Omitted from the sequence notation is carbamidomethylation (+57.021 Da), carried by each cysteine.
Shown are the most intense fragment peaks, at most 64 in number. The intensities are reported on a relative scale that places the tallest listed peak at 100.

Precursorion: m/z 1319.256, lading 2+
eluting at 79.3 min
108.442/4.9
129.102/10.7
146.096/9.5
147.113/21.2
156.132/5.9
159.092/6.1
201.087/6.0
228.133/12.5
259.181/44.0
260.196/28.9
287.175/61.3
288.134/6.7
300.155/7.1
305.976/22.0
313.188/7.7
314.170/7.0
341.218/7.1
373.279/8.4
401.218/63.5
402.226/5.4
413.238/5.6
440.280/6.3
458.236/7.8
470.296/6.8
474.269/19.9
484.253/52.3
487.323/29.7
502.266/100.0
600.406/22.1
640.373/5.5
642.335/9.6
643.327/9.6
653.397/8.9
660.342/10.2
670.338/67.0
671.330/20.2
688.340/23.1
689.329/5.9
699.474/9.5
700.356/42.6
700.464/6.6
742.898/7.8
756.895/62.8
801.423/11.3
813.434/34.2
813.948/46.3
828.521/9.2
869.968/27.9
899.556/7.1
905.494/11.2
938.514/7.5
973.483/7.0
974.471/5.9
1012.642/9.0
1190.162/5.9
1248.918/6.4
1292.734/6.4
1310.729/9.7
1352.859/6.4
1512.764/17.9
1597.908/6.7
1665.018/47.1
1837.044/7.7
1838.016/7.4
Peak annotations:
b4	502.266
b5-H2O	670.338
b3	401.218
b13(2+)	756.895
b2	287.175
b4-H2O	484.253
y15	1665.018
a2	259.181
b12(2+)	700.356
b14(2+)	813.434
y4	487.323
y2	260.196
b15(2+)	869.968
b5	688.340
y5	600.406
y1	147.113
b5-NH3	671.330
a4	474.269
b13	1512.764
int(NL)	228.133
b6	801.423
b16(2+)	905.494
y1-H2O	129.102
p-NH3(2+)	1310.729
b11(2+)	643.327
y6	699.474
y7	828.521
y9	1012.642
int(PSKNLL)	653.397
y3	373.279
int(TWLG)	458.236
y17	1837.044
int(PSK)	313.188
y8	899.556
int(AEV)	300.155
int(NLL)	341.218
b8	973.483
int(LAE)	314.170
y4-NH3	470.296
int(TW)	288.134
y12	1352.859
Imm-W	159.092
int(AE)	201.087
int(LAEV)	413.238
First choice: [+26.0157]-IFNTWLGDPSKNLLLAEVINIIK
Est. probability: 90%
Alternatives: n/a
Theoretical neutral mass: 2636.4942 Da
Explained intensity: 84%
Cleavages seen: 18 of 22
Protein: 4-aminobutyrate aminotransferase, mitochondrial (ABAT, P80404)
Residues: 378-400
Organism: Homo sapiens
Order not fixed by the main ion series: I1-F2, G7-D8, P9-K11

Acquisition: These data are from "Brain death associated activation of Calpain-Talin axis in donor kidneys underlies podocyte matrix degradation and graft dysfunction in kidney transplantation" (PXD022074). Organism(s): Homo sapiens. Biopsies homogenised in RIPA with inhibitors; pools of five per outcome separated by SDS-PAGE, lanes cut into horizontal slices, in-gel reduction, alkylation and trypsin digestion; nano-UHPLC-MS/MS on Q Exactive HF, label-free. Experimental condition: run type: fraction series; material: kidney cortex biopsy, pooled; fraction: gel slice 13. The proteins were cleaved with trypsin. Mass spectrometer: Q Exactive HF.